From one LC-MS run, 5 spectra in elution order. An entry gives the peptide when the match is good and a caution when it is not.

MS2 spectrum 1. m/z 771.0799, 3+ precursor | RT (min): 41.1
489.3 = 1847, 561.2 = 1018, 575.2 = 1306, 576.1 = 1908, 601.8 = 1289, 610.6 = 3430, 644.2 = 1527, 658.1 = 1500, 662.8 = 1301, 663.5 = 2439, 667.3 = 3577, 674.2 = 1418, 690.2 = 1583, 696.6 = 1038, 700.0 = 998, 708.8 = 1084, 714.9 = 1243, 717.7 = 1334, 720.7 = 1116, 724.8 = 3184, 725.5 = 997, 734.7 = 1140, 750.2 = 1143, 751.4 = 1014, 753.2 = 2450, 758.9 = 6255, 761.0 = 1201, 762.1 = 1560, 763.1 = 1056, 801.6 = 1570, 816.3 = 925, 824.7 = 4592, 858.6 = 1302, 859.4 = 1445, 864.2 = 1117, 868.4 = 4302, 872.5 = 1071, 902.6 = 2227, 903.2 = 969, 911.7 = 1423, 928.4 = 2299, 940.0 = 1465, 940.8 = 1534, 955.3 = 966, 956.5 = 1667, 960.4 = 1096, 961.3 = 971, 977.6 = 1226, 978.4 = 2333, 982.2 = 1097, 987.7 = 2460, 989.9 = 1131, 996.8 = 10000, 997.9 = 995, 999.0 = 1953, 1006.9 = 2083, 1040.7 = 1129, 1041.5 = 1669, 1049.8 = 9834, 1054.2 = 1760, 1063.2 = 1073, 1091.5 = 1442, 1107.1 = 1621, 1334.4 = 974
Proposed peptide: VISGGTDNHLLLLDVTSSGLN(deam)GK 70%
Ions assigned: 489.3 [y5] | 576.1 [y6] | 610.6 [b12++] | 667.3 [b13++] | 724.8 [b14++] | 824.7 [b16++] | 868.4 [b17++] | 960.4 [y10-H2O] | 978.4 [y10] | 996.8 [b20++] | 1049.8 [y21++] | 1091.5 [y11]

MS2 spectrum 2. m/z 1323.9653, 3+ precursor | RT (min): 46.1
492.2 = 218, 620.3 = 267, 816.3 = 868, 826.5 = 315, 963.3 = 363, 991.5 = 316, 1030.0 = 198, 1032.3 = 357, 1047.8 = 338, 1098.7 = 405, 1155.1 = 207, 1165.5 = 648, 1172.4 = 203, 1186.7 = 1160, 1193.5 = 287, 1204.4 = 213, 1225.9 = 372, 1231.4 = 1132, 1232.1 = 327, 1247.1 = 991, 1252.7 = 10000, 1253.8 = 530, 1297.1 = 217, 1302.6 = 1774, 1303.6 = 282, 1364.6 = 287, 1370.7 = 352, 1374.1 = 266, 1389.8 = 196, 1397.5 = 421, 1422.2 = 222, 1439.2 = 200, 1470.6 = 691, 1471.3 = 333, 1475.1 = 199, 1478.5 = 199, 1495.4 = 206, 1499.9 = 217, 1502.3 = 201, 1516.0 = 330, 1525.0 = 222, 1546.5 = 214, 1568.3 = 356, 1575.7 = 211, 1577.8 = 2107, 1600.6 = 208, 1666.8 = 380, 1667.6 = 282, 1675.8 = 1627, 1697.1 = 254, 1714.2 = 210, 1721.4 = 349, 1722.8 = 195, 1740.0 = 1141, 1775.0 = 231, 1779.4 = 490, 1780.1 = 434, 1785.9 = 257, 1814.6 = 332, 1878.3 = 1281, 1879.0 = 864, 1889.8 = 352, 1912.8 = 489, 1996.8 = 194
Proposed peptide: TLPTPM(ox)MNIINGGSHADNSIDFQEFMIM(diox)PVGAPTFK 15%; or TLPTPMM(ox)NIINGGSHADNSIDFQEFM(diox)IMPVGAPTFK 10%; or TLPTPM(ox)MNIINGGSHADNSIDFQEFM(diox)IMPVGAPTFK 10%
These differ only in where the modification sits.
Ions assigned under the best match: 620.3 [y6] | 816.3 [y8] | 826.5 [b16++] | 1098.7 [b21++] | 1172.4 [b22++] | 1186.7 [y32+++ or y21-H2O++] | 1252.7 [y34+++] | 1364.6 [y25++] | 1370.7 [y12] | 1374.1 [b25++] | 1499.9 [y13] | 1577.8 [b28++] | 1666.8 [b30-H2O++] | 1675.8 [b30++] | 1740.0 [b32++] | 1775.0 [y15] | 1878.3 [y34++] | 1889.8 [y16]

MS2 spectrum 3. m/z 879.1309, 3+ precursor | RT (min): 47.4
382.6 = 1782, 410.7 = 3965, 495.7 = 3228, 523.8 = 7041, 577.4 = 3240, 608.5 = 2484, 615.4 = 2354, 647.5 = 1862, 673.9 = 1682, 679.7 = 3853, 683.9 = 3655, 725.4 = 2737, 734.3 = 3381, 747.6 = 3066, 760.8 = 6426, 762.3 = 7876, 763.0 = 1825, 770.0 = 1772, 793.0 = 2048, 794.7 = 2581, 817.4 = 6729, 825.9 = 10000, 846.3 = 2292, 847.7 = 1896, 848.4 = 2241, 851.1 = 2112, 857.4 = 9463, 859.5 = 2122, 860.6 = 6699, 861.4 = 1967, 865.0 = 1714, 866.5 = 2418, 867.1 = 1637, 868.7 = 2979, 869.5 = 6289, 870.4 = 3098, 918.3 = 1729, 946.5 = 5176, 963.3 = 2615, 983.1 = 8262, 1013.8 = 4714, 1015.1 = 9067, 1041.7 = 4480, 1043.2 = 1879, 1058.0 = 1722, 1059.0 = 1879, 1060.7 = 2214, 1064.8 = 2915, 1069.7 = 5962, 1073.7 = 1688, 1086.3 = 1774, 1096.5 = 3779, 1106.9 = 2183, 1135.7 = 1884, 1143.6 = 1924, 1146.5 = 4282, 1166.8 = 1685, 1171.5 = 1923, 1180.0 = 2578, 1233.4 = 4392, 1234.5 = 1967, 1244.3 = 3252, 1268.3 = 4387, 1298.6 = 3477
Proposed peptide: INHNLTNSLM(ox)LVTALNPYIGYEK picked at isotope +1 98%
From protein: Fumarate hydratase class II (fumC, A0A2T5I976)
Stretches of unproven order: I1-H3, N4-V12, P17-Y18, I19-Y21
Ions assigned: 683.9 [b12++] | 725.4 [b13-H2O++] | 734.3 [b13++] | 770.0 [b14++] | 869.5 [y7] | 870.4 [y7 iso1] | 983.1 [y8] | 1013.8 [b18++] | 1096.5 [y9] | 1135.7 [y20++] | 1180.0 [b21++] | 1244.3 [b22++] | 1268.3 [y11]

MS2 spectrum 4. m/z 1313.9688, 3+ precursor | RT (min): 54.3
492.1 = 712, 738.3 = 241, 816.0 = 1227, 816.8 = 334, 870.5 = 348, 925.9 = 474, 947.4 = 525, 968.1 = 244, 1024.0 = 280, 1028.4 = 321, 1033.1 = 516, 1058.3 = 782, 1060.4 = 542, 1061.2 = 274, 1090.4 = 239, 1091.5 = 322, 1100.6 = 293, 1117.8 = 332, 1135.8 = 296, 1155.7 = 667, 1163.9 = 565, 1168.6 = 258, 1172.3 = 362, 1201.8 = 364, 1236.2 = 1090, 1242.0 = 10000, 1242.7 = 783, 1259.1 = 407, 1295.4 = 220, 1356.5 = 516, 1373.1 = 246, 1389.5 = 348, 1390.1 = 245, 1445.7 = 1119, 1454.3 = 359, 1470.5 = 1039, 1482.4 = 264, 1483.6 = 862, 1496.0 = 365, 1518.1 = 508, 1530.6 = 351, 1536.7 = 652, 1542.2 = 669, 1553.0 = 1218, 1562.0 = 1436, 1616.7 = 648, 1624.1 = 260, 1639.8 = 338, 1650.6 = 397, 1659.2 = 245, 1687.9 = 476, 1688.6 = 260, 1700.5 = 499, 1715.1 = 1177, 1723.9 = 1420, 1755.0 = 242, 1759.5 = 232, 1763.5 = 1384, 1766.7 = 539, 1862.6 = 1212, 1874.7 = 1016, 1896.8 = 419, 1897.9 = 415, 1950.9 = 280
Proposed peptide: TLPTPMMNIINGGSHADNSIDFQEFM(ox)IMPVGAPTFK picked at isotope +2 70%; or TLPTPMMNIIN(deam)GGSHADNSIDFQEFM(ox)IMPVGAPTFK picked at isotope +1 5%
A deamidated peptide is hard to tell from a heavier isotope of the unmodified one.
Ions assigned under the best match: 947.4 [y9] | 1028.4 [y18-H2O++] | 1033.1 [b20++] | 1060.4 [y10] | 1061.2 [y10 iso1] | 1090.4 [b21++] | 1163.9 [b22++] | 1236.2 [y34-NH3+++ or y34-H2O+++] | 1242.0 [y34+++] | 1356.5 [y25++] | 1470.5 [y27++] | 1483.6 [y13] | 1496.0 [b27++] | 1553.0 [b28-H2O++ or b28-NH3++] | 1562.0 [b28++] | 1650.6 [b30-H2O++] | 1723.9 [b32++] | 1763.5 [y32++ or b33-H2O++] | 1862.6 [y34++]

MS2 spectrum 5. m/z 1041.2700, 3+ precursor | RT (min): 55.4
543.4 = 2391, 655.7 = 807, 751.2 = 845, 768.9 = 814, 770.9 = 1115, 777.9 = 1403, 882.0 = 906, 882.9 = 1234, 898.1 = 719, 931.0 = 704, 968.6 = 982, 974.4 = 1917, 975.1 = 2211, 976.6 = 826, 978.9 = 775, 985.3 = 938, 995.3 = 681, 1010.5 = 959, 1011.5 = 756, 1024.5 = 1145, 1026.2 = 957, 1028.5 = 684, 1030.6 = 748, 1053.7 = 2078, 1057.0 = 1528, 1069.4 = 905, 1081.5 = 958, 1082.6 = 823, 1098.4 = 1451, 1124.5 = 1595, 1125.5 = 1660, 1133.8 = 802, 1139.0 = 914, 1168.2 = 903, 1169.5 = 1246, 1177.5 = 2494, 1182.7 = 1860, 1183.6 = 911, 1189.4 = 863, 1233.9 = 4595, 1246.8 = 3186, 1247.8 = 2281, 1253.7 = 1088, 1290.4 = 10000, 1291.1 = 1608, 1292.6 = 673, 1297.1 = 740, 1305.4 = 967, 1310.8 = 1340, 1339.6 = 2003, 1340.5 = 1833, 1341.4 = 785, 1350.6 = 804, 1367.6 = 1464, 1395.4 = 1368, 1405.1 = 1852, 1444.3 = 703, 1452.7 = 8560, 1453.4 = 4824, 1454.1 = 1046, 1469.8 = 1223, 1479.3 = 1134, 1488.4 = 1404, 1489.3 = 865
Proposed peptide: VSLSIKDTLAGPWN(deam)AIAEKAPIGAVLTGVVK picked at isotope +2 55%
Ions assigned: 543.4 [b11++] | 777.9 [b15++] | 978.9 [y29+++] | 1010.5 [b10-H2O] | 1028.5 [b10] | 1053.7 [y11] | 1124.5 [y12] | 1139.0 [y23++ or b22++] | 1182.7 [b12] | 1183.6 [b12 iso1] | 1189.4 [y24++] | 1246.8 [y25++] | 1310.8 [y26++] | 1367.6 [y27++] | 1452.7 [y15]

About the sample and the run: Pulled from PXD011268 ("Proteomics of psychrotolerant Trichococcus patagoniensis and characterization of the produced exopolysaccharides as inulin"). The specimen is from Trichococcus patagoniensis. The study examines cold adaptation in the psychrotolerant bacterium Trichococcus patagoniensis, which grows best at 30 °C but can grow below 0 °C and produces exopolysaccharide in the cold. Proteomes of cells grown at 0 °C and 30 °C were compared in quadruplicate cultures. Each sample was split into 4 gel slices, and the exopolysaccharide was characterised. Recorded for this sample: strain: DSM 18806T; material: cells; treatment: growth at 30 °C; extract: French press lysate, in-gel tryptic digest; fraction: gel slice b. The peptides result from digestion with trypsin. Run on LTQ Orbitrap, fragmented with CID. Fragment tolerance: 0.5 m/z.